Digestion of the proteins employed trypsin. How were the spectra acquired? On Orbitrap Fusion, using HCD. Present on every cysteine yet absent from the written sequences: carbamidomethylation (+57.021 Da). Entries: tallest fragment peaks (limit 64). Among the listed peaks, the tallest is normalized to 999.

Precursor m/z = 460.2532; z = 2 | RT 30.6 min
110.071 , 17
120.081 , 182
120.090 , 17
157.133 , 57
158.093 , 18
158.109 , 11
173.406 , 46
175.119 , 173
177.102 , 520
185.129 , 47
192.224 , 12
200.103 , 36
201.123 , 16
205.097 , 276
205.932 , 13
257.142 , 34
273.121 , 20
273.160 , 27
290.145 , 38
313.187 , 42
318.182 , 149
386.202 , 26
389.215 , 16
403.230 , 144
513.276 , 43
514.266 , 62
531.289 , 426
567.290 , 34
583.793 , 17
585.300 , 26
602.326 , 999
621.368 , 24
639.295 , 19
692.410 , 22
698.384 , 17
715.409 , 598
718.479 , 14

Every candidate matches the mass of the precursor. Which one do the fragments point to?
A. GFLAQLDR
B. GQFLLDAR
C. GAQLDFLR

A = GFLAQLDR.

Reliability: secure, 99%
Peaks accounted for: imm(F) at 120.081, int. LA-CO at 157.133, y1-NH3+ at 158.093, y1+ at 175.119, a2+ at 177.102, int. LA at 185.129, int. AQ at 200.103, b2+ at 205.097, y4-H2O++ at 257.142, y2-NH3+ at 273.121, y2+ at 290.145, int. LAQ at 313.187, b3+ at 318.182, y3-NH3+ at 386.202, b4+ at 389.215, y3+ at 403.230, y4-H2O+ at 513.276, y4-NH3+ at 514.266, y4+ at 531.289, y5-NH3+ at 585.300, y5+ at 602.326, y6-NH3+ at 698.384, y6+ at 715.409